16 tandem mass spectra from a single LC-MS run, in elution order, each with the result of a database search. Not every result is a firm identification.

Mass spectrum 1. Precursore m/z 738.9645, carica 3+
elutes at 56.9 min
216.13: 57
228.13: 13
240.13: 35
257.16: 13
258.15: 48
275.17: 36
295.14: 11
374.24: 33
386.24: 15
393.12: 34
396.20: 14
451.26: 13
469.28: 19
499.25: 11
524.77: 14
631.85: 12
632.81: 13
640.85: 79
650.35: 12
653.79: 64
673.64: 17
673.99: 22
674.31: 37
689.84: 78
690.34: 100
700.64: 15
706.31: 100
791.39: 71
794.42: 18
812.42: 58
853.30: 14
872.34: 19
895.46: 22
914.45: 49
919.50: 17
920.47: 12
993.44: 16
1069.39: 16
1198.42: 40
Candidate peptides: {"S[+79.9663]RTS[+79.9663]TEESEEKTSNDVQK": 0.20, "SRTS[+79.9663]T[+79.9663]EESEEKTSNDVQK": 0.20, "S[+79.9663]RTST[+79.9663]EESEEKTSNDVQK": 0.15, "SRT[+79.9663]S[+79.9663]TEESEEKTSNDVQK": 0.15, "none of these": 0.30}
Same sequence; the site is what is uncertain.
Fragment matches, taking the likeliest candidate: 275.17 = y2 | 374.24 = y3 | 690.34 = y6 | 791.39 = y7 | 396.20 = y7^2 | 919.50 = y8 | 524.77 = y9^2 | 632.81 = y11^2 | 257.16 = y2-H2O | 258.15 = y2-NH3 | 853.30 = b7-H3PO4 | 1069.39 = b9-H3PO4 | 1198.42 = b10-H3PO4 | 872.34 = b15-H3PO4^2 | 706.31 = parent-H3PO4^3 | 228.13 = int VQ

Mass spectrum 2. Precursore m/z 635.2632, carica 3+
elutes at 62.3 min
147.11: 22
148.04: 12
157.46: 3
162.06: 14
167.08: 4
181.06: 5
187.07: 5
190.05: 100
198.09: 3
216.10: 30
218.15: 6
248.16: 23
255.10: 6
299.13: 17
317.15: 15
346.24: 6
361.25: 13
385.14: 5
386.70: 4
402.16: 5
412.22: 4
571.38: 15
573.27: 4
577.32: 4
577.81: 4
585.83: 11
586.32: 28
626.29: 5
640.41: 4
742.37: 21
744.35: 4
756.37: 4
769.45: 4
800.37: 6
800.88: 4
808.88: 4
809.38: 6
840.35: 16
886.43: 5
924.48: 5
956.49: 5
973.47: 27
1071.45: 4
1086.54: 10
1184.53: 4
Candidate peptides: {"[+42.0106]-M[+15.9949]EDASQLSNS[+79.9663]QNDKAK": 0.98}
Molecular formula: C71H119N22O35PS
Calculated mass: 1902.7667 Da
Fragment matches: 147.11 = y1 | 218.15 = y2 | 346.24 = y3 | 1071.45 = y9 | 1184.53 = y10 | 190.05 = b1 | 386.70 = y7-H3PO4^2 | 886.43 = y8-H3PO4 | 973.47 = y9-H3PO4 | 1086.54 = y10-H3PO4 | 744.35 = y14-H3PO4^2 | 808.88 = y15-H3PO4^2 | 255.10 = b2-CH4SO | 162.06 = a1 | 187.07 = int DA | 198.09 = int SQ-H2O | 216.10 = int SQ | 809.38 = y15-H3PO4^2 M+1

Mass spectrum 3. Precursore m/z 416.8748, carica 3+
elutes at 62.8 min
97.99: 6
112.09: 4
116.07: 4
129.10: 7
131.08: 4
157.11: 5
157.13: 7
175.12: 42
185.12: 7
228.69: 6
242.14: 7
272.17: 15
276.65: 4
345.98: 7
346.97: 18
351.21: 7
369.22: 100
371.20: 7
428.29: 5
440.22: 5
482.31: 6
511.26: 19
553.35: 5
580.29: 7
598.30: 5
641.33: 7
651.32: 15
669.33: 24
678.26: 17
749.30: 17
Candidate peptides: {"RVDS[+79.9663]ASAIPPR": 0.98}
Molecular formula: C49H86N17O19P
Calculated mass: 1247.6024 Da
Fragment matches: 175.12 = y1 | 272.17 = y2 | 369.22 = y3 | 185.12 = y3^2 | 482.31 = y4 | 553.35 = y5 | 371.20 = b3 | 157.11 = y1-H2O | 351.21 = y3-H2O | 440.22 = b4-H3PO4 | 511.26 = b5-H3PO4 | 598.30 = b6-H3PO4 | 678.26 = b6-H2O | 669.33 = b7-H3PO4 | 749.30 = b7-H2O | 112.09 = imm. R-NH3

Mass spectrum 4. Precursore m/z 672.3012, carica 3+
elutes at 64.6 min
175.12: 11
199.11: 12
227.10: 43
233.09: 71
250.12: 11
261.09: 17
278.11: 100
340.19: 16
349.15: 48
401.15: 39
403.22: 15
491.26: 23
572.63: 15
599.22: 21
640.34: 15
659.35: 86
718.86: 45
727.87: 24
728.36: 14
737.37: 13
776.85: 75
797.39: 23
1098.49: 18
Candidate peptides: {"YNANPEIDGKSS[+79.9663]PASTQR": 0.80, "YNANPEIDGKS[+79.9663]SPASTQR": 0.05}
Same sequence; the site is what is uncertain.
Fragment matches, taking the likeliest candidate: 175.12 = y1 | 491.26 = y4 | 659.35 = y6 | 1098.49 = y10 | 776.85 = y14^2 | 278.11 = b2 | 349.15 = b3 | 728.36 = y7-H3PO4 | 727.87 = y14-H3PO4^2 | 261.09 = b2-NH3 | 250.12 = a2 | 199.11 = int PE-CO | 227.10 = int PE | 340.19 = int PEI

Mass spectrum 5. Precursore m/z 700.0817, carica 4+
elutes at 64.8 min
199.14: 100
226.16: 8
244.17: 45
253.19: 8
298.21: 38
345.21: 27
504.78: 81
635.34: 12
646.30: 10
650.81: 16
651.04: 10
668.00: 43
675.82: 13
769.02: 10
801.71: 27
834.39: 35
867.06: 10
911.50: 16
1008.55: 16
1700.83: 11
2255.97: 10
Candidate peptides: {"VVVVKEEQNHESDS[+79.9663]EPPTRPDTPK": 0.45, "VVVVKEEQNHES[+79.9663]DSEPPTRPDTPK": 0.45}
Same sequence; the site is what is uncertain.
Fragment matches, taking the likeliest candidate: 244.17 = y2 | 345.21 = y3 | 911.50 = y8 | 1008.55 = y9 | 504.78 = y9^2 | 867.06 = y22^3 | 199.14 = b2 | 298.21 = b3 | 226.16 = y2-H2O

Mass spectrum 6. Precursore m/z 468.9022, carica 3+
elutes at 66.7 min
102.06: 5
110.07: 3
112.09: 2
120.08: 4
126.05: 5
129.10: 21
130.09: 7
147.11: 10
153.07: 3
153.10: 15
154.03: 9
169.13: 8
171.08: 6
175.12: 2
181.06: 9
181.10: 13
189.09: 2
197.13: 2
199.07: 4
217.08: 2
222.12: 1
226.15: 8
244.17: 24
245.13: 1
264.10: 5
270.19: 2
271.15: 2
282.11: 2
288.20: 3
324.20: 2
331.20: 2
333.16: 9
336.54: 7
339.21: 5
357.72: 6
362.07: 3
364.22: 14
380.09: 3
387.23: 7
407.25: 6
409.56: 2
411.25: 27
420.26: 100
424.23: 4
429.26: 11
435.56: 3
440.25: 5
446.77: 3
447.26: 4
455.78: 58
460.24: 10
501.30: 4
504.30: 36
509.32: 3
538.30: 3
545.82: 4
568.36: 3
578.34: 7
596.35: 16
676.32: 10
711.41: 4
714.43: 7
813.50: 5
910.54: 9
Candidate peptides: {"EST[+79.9663]PPVGRPLGSK": 0.98}
Molecular formula: C57H98N17O22P
Calculated mass: 1403.6810 Da
Fragment matches: 147.11 = y1 | 501.30 = y5 | 714.43 = y7 | 357.72 = y7^2 | 813.50 = y8 | 407.25 = y8^2 | 910.54 = y9 | 455.78 = y9^2 | 504.30 = y10^2 | 336.54 = y10^3 | 217.08 = b2 | 129.10 = y1-H2O | 130.09 = y1-NH3 | 387.23 = y4-NH3 | 446.77 = y9-H2O^2 | 447.26 = y9-NH3^2 | 545.82 = y11-H3PO4^2 | 199.07 = b2-H2O | 380.09 = b3-H2O | 102.06 = a1 | 189.09 = a2 | 112.09 = imm. R-NH3

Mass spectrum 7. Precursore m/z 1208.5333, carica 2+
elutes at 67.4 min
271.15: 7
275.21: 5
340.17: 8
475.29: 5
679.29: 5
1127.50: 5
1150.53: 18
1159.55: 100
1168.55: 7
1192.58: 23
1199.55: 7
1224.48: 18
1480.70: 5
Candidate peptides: {"RNS[+79.9663]GAIEETADGESSAQSAAEKK": 0.85, "none of these": 0.15}
Molecular formula: C92H155N30O44P
Calculated mass: 2415.0551 Da
Fragment matches: 275.21 = y2 | 475.29 = y4 | 1192.58 = y12 | 271.15 = b2 | 679.29 = b6 | 1224.48 = b11 | 340.17 = b3-H3PO4 | 1159.55 = parent-H3PO4^2

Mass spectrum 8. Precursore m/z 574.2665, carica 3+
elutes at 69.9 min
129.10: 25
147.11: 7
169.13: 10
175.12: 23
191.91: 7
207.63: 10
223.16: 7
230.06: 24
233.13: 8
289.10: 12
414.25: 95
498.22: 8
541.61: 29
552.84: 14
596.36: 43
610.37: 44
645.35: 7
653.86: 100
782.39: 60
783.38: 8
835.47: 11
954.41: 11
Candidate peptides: {"S[+79.9663]SC[+57.0215]DSLRPQPVPAAR": 0.55, "SS[+79.9663]C[+57.0215]DSLRPQPVPAAR": 0.45}
Same sequence; the site is what is uncertain.
Fragment matches, taking the likeliest candidate: 175.12 = y1 | 414.25 = y4 | 207.63 = y4^2 | 610.37 = y6 | 835.47 = y8 | 552.84 = y10^2 | 596.36 = y11^2 | 653.86 = y12^2 | 645.35 = y12-NH3^2 | 541.61 = parent-H3PO4^3

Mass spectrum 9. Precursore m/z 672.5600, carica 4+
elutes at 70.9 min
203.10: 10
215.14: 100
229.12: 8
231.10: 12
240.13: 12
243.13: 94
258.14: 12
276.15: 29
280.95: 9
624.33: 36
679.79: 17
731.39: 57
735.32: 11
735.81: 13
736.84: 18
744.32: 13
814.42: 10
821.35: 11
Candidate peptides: {"LEIEKDTAGAATETDETT[+79.9663]PKTEEK": 0.65, "LEIEKDTAGAATET[+79.9663]DETTPKTEEK": 0.10, "LEIEKDTAGAATETDET[+79.9663]TPKTEEK": 0.10, "none of these": 0.15}
Same sequence; the site is what is uncertain.
Fragment matches, taking the likeliest candidate: 276.15 = y2 | 203.10 = y3^2 | 731.39 = y6 | 679.79 = y11^2 | 744.32 = y12^2 | 243.13 = b2 | 258.14 = y2-H2O | 814.42 = y7-H3PO4 | 735.32 = y12-H2O^2 | 735.81 = y12-NH3^2 | 821.35 = y14-H2O^2 | 215.14 = a2 | 231.10 = int TE

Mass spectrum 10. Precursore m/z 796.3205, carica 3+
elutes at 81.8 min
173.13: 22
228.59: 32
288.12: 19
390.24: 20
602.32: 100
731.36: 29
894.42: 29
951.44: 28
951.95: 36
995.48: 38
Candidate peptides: {"T[+79.9663]PGYDTYENSSPTYEPDAATK": 0.30, "TPGYDTYENSS[+79.9663]PTYEPDAATK": 0.25, "TPGYDTYENS[+79.9663]SPTYEPDAATK": 0.15, "TPGY[+79.9663]DTYENSSPTYEPDAATK": 0.05, "none of these": 0.25}
Same sequence; the site is what is uncertain.
Fragment matches, taking the likeliest candidate: 390.24 = y4 | 602.32 = y6 | 731.36 = y7 | 894.42 = y8 | 995.48 = y9

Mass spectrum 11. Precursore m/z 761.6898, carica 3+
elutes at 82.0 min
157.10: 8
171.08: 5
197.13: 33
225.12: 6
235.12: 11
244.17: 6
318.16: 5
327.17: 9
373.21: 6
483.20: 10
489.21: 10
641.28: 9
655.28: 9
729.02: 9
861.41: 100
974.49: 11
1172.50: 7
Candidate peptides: {"GVST[+79.9663]PHTPSEVHIPYNNPEK": 0.35, "GVSTPHT[+79.9663]PSEVHIPYNNPEK": 0.30, "GVS[+79.9663]TPHTPSEVHIPYNNPEK": 0.15, "GVSTPHTPS[+79.9663]EVHIPYNNPEK": 0.10}
Same sequence; the site is what is uncertain.
Fragment matches, taking the likeliest candidate: 373.21 = y3 | 861.41 = y7 | 974.49 = y8 | 157.10 = b2 | 1172.50 = b11 | 655.28 = b12^2 | 327.17 = b4-H3PO4 | 729.02 = parent-H3PO4^3 | 235.12 = int PH | 489.21 = int PYNN

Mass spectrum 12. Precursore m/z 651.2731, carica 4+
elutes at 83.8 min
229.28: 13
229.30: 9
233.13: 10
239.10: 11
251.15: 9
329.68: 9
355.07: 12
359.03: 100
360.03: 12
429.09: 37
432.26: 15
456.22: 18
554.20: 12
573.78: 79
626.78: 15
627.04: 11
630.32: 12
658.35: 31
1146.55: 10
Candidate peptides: {"SERT[+79.9663]PC[+57.0215]S[+79.9663]DIHIPYNNPEKER": 0.60, "S[+79.9663]ERTPC[+57.0215]S[+79.9663]DIHIPYNNPEKER": 0.25}
Same sequence; the site is what is uncertain.
Fragment matches, taking the likeliest candidate: 432.26 = y3 | 658.35 = y5 | 329.68 = y5^2 | 1146.55 = y9 | 573.78 = y9^2 | 630.32 = y10^2 | 554.20 = b4 | 456.22 = b4-H3PO4 | 626.78 = parent-H3PO4^4 | 251.15 = int IH | 627.04 = parent-H3PO4^4 M+1

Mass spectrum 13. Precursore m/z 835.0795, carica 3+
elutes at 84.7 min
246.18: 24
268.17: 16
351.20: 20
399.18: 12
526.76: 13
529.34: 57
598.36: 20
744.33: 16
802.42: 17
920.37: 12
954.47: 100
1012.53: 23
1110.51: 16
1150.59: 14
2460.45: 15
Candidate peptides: {"KDGPNMTPLPVATAGGGDKS[+79.9663]PSVVK": 0.90}
Molecular formula: C104H176N29O38PS
Calculated mass: 2502.2189 Da
Fragment matches: 246.18 = y2 | 529.34 = y5 | 1110.51 = y11 | 744.33 = b7 | 954.47 = b9 | 1150.59 = b11 | 598.36 = y6-H3PO4 | 802.42 = parent-H3PO4^3 | 268.17 = int PVA

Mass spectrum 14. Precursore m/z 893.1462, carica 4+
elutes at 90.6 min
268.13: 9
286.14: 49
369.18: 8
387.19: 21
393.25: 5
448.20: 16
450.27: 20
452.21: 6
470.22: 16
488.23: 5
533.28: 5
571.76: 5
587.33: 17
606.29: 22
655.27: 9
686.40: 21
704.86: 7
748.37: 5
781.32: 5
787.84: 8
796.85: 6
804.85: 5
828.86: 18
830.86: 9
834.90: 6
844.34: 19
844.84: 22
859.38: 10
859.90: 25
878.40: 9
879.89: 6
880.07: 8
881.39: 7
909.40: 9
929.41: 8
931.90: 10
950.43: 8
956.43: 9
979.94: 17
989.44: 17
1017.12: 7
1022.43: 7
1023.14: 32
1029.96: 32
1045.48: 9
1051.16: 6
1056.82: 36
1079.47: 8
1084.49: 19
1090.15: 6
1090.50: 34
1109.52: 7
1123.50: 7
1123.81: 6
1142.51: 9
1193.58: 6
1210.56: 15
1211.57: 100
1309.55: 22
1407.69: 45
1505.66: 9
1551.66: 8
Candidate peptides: {"TTTTTVTEERYEPEDSHSPVPS[+79.9663]EDDVHGFVK": 0.90}
Molecular formula: C149H226N39O61P
Calculated mass: 3568.5519 Da
Fragment matches: 393.25 = y3 | 450.27 = y4 | 587.33 = y5 | 686.40 = y6 | 1045.48 = y9 | 1309.55 = y11 | 655.27 = y11^2 | 1505.66 = y13 | 796.85 = y14^2 | 1079.47 = y19^2 | 989.44 = b17^2 | 1211.57 = y11-H3PO4 | 606.29 = y11-H3PO4^2 | 1407.69 = y13-H3PO4 | 787.84 = y14-H2O^2 | 859.90 = y16-H3PO4^2 | 1022.43 = y18-NH3^2 | 286.14 = b3-H2O | 387.19 = b4-H2O | 488.23 = b5-H2O | 1551.66 = b27-H2O^2

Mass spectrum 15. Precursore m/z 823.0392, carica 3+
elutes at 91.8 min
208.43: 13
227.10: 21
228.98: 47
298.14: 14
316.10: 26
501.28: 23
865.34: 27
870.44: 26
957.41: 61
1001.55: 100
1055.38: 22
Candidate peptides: {"S[+79.9663]MDVEREQPEANPVEETSIVK": 0.60, "none of these": 0.40}
Fragment matches: 1001.55 = y9 | 501.28 = y9^2 | 1055.38 = b8 | 316.10 = b3-H3PO4 | 957.41 = b8-H3PO4 | 227.10 = int PE | 298.14 = int PEA

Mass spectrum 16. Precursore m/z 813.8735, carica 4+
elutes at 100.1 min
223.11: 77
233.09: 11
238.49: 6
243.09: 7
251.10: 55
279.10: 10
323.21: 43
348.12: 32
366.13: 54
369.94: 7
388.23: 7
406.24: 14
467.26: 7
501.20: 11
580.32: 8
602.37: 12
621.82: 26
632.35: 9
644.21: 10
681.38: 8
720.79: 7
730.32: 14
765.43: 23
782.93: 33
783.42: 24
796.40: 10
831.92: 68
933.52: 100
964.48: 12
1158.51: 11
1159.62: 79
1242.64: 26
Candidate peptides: {"YSDYDGTSRLPS[+79.9663]PAPPKT[+79.9663]PEPAYTVLNR": 0.85, "none of these": 0.15}
Molecular formula: C138H212N36O51P2
Calculated mass: 3251.4577 Da
Fragment matches: 602.37 = y5 | 765.43 = y6 | 933.52 = y8 | 467.26 = y8^2 | 1159.62 = y10 | 580.32 = y10^2 | 831.92 = y14^2 | 251.10 = b2 | 366.13 = b3 | 644.21 = b5 | 1158.51 = b10 | 1242.64 = y11-H3PO4 | 621.82 = y11-H3PO4^2 | 782.93 = y14-H3PO4^2 | 233.09 = b2-H2O | 348.12 = b3-H2O | 223.11 = a2 | 279.10 = int DY | 323.21 = int PPK | 730.32 = int PPKT[+79.9663]PE

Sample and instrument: Sample species: Caenorhabditis elegans. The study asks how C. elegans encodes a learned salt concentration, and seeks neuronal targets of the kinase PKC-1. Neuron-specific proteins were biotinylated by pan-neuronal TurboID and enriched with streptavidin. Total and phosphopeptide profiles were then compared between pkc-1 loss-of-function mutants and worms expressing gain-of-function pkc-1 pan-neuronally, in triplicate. Conditions of this sample: material: whole animals, neuronal proteins labelled by TurboID; genotype: pan-neuronal pkc-1(A160E) gain of function; pan-neuronal TurboID; time: young adult; extract: streptavidin-enriched proteins, phosphopeptides. The proteins were cleaved with trypsin. Run on Q Exactive HF, fragmented with HCD.